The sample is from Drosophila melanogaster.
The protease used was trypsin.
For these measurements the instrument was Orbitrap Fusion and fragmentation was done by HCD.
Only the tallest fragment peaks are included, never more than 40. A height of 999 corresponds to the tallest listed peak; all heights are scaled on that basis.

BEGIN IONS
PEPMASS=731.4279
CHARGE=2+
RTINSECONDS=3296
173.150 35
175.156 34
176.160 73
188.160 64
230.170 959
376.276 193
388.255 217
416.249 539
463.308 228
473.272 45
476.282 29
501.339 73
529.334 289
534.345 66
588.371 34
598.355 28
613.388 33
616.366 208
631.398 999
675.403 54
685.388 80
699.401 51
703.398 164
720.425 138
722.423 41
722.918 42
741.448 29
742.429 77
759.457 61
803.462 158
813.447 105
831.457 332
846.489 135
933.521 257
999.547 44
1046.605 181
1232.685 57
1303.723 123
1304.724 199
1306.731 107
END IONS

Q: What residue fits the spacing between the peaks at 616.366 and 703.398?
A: A gap of 87.032 fits serine (S), residue mass 87.032.

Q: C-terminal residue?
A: The residue is lysine (K).

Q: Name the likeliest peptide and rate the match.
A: (tmt)-WLSSQPASK(tmt) 99%

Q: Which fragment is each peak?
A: 230.170 [cleaved tag], 376.276 [y1], 388.255 [a1], 416.249 [b1], 463.308 [y2], 501.339 [a2], 529.334 [b2], 534.345 [y3], 588.371 [a3], 598.355 [b3-18], 613.388 [y4-18], 616.366 [b3], 631.398 [y4], 675.403 [a4], 685.388 [b4-18], 703.398 [b4], 722.423 [precursor-18^2], 722.918 [precursor-17^2], 741.448 [y5-18], 742.429 [y5-17], 759.457 [y5], 803.462 [a5], 813.447 [b5-18], 831.457 [b5], 846.489 [y6], 933.521 [y7], 999.547 [b7], 1046.605 [y8]

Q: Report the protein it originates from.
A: Uncharacterized protein, isoform O (CG6108, M9PDE7), residues 516 to 524 (other genes whose proteins hold it: 5).